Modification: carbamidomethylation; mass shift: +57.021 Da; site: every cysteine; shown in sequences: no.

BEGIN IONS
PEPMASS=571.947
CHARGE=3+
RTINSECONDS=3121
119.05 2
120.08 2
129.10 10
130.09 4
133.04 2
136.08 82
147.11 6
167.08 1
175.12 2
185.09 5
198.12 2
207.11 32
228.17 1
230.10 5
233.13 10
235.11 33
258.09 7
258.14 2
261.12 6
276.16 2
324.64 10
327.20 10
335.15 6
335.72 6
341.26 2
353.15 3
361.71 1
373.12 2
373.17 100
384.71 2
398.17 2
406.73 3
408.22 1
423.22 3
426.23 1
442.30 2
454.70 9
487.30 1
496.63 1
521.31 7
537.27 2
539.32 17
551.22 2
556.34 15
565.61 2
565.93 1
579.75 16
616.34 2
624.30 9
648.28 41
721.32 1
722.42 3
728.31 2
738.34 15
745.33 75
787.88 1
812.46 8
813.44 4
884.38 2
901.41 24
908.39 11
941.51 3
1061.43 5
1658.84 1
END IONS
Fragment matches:
- imm. F, 120.08
- y(1)-H2O+, 129.10
- y(1)-NH3+, 130.09
- imm. C(cam), 133.04
- imm. Y, 136.08
- y(1)+, 147.11
- b(2)+, 228.17
- y(2)-H2O+, 258.14
- y(2)+, 276.16
- b(6)++, 327.20
- b(3)+, 341.26
- y(3)+, 423.22
- internal ITNP, 426.23
- b(4)+, 442.30
- y(4)+, 537.27
- b(5)-NH3+, 539.32
- b(5)+, 556.34
- y(9)++, 579.75
- y(5)+, 624.30
- y(6)-NH3+, 721.32
- y(6)+, 738.34
- y(7)-NH3+, 884.38
- y(7)+, 901.41
- y(8)+, 1061.43
Candidate peptides:
1. KVITNPCYNSNFEK, 99%
Mods: only the fixed ones | Calculated mass: 1712.8192 Da | Backbone bonds with an ion: 12 of 13 | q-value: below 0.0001 | Organism: Nematostella vectensis | Measured neutral mass: 1712.819 Da | Order not shown by the fragments: K1-V2
Probably mixed in: AYYPPSECR (2+, m/z 571.75): y(1)+ 175.12, b(2)+ 235.11, y(2)+ 335.15, b(3)+ 398.17, y(4)+ 551.22, y(5)+ 648.28, y(6)+ 745.33, y(7)+ 908.39

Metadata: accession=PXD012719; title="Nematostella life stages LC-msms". Sampled organism(s): Nematostella vectensis. The proteins had been digested by trypsin. Spectra were acquired by HCD fragmentation; the instrument was Q Exactive.